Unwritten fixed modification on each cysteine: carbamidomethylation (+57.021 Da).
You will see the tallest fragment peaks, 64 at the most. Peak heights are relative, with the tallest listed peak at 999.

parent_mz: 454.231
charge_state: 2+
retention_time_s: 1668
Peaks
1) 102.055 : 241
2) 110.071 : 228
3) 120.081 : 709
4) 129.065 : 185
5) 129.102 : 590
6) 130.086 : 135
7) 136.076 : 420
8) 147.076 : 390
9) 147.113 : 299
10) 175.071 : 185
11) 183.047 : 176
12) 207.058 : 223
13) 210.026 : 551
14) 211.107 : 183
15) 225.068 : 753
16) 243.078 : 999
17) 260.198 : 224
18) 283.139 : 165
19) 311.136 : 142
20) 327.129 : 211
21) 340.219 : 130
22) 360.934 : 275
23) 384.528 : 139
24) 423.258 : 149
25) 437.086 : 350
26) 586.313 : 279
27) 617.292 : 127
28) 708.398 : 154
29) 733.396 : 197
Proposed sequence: SSFYYIK [0.98]
Elemental formula: C45H62N8O12 | Monoisotopic mass: 906.4487 Da | Bonds covered: 5 of 6 | Precursor neutral mass: 906.447 Da
Interpreted peaks: 120.081 is immonium F, 129.102 is y1-H2O, 130.086 is y1-NH3, 136.076 is immonium Y, 147.076 is a2, 147.113 is y1, 175.071 is b2, 260.198 is y2, 423.258 is y3, 586.313 is y4, 733.396 is y5

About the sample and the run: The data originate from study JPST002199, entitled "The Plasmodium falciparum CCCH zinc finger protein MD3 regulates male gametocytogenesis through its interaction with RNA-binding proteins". Conditions of this sample: organism: Plasmodium falciparum. Protease used: trypsin. Peptides were fragmented with HCD.